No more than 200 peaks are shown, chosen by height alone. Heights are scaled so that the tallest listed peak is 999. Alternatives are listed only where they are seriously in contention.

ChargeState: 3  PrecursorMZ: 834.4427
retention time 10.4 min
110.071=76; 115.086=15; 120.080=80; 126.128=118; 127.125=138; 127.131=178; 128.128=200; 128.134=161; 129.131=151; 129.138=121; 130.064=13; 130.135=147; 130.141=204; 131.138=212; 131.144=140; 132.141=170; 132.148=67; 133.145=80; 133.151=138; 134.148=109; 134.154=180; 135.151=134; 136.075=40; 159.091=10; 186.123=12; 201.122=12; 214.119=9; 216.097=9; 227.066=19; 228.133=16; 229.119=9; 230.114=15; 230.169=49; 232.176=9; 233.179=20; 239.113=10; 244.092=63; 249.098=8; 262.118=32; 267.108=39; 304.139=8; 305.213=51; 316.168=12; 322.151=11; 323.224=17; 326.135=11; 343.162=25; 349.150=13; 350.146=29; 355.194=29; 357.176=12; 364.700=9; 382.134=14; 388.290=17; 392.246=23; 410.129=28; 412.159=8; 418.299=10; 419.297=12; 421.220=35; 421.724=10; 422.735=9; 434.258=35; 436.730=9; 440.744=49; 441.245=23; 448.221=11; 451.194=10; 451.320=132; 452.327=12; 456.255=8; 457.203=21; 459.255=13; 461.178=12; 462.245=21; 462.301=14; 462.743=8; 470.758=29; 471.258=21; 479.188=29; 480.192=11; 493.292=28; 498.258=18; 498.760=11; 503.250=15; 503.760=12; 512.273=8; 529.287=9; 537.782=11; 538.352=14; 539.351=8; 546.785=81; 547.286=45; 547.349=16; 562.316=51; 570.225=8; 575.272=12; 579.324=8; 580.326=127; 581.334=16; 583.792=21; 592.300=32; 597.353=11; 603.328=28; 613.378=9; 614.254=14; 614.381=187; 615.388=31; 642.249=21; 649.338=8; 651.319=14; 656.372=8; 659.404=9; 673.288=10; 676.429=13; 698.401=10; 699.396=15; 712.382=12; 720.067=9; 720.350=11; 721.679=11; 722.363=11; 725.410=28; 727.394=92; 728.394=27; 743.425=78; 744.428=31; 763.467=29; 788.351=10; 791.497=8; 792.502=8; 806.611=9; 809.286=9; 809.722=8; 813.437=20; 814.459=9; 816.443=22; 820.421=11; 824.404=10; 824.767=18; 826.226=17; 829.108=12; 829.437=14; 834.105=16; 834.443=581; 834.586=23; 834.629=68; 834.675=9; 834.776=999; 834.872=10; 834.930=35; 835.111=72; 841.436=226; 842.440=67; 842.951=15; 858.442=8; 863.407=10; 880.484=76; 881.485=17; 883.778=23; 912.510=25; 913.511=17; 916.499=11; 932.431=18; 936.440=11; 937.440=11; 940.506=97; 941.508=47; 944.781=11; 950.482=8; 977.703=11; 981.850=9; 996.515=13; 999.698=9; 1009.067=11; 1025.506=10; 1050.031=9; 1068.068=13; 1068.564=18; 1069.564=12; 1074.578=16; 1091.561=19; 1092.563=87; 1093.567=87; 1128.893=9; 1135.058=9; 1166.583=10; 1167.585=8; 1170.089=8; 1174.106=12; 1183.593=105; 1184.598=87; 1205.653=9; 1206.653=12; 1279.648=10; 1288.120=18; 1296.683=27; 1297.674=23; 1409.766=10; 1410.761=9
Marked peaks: 110.071 is immonium H, 120.080 is immonium F, 126.128 is reporter ion, 127.125 is reporter ion, 127.131 is reporter ion, 128.128 is reporter ion, 128.134 is reporter ion, 129.131 is reporter ion, 129.138 is reporter ion, 130.135 is reporter ion, 130.141 is reporter ion, 131.138 is reporter ion, 131.144 is reporter ion, 132.141 is reporter ion, 132.148 is reporter ion, 133.145 is reporter ion, 133.151 is reporter ion, 134.148 is reporter ion, 134.154 is reporter ion, 135.151 is reporter ion, 136.075 is immonium Y, 186.123 is NV-CO internal, 201.122 is DL-CO internal, 214.119 is NV internal, 216.097 is QD-CO internal, 228.133 is VQ internal, 229.119 is DL internal, 239.113 is HE-CO internal, 244.092 is QD internal, 249.098 is HE-H2O internal, 262.118 is FN internal, 267.108 is HE internal, 305.213 is intact tag, 343.162 is VQD internal, 349.150 is SFN internal, 350.146 is PDH internal, 357.176 is QDL internal, 382.134 is DHE internal, 392.246 is b1, 440.744 is y4 2+, 441.245 is y4 2+ iso1, 448.221 is SFNV internal, 451.320 is y1, 452.327 is y1 iso1, 457.203 is NVQD internal, 479.188 is PDHE internal, 480.192 is PDHE internal iso1, 493.292 is b2, 498.258 is y5 2+, 498.760 is y5 2+ iso1, 537.782 is y6-H2O 2+, 546.785 is y6 2+, 547.286 is y6 2+ iso1, 562.316 is b3-H2O, 580.326 is b3, 581.334 is b3 iso1, 597.353 is y2-NH3, 603.328 is y7 2+, 614.381 is y2, 615.388 is y2 iso1, 642.249 is PDHEY internal, 699.396 is a4, 725.410 is y3-H2O, 727.394 is b4, 728.394 is b4 iso1, 743.425 is y3, 744.428 is y3 iso1, 813.437 is a5, 824.404 is b5-NH3, 834.443 is prec 3+, 841.436 is b5, 842.440 is b5 iso1, 880.484 is y4, 881.485 is y4 iso1, 912.510 is a6, 913.511 is a6 iso1, 940.506 is b6, 941.508 is b6 iso1, 1092.563 is y6, 1093.567 is y6 iso1, 1183.593 is b8, 1184.598 is b8 iso1, 1205.653 is y7, 1206.653 is y7 iso1, 1279.648 is b9-NH3, 1296.683 is b9, 1409.766 is b10, 1410.761 is b10 iso1
Peptide: (tmtpro)-STSFNVQDLLPDHEYK(tmtpro)
Assignment confidence: 0.99
Other contenders: none in contention
Monoisotopic mass: 2500.3095 Da
Intensity explained: 70%
From protein: Myosin light chain kinase, smooth muscle (MYLK, Q15746)
Protein's organism: Homo sapiens

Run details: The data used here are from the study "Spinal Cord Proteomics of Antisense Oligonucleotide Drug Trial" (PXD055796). Taxon: Homo sapiens. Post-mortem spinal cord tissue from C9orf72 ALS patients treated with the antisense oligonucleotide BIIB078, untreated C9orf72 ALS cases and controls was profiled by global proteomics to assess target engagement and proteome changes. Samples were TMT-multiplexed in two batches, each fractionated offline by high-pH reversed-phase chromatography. Enzyme: trypsin. Acquisition details: instrument Orbitrap Astral, fragmentation HCD.